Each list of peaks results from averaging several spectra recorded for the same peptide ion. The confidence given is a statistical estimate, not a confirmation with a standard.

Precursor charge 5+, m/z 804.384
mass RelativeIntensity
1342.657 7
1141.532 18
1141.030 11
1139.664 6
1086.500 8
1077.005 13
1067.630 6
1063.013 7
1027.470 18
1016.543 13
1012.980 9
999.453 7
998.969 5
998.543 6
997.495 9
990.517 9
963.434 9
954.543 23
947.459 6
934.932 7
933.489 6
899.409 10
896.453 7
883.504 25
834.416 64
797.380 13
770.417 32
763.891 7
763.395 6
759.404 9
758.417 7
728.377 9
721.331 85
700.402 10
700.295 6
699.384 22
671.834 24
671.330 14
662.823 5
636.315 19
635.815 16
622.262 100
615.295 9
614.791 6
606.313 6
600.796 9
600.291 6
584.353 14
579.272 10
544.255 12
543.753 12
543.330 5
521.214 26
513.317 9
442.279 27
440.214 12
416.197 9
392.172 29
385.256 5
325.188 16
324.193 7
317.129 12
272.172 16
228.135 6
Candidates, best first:
  AGVPVQDMEMWQFHPTGIAGAGVLVTEGC[Carbamidomethyl]RGEGGYLLN[Deamidated], probability 60%
  another sequence or form, probability 40%
Fragment assignments:
b3: 228.14
b4: 325.19
y20++: 997.50
b18++: 1012.98
b20++: 1077.01
b22++: 1141.03
b22++ 13C: 1141.53

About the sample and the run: In terms of species, the sample is from Escherichia coli. Ion dissociation was performed by HCD.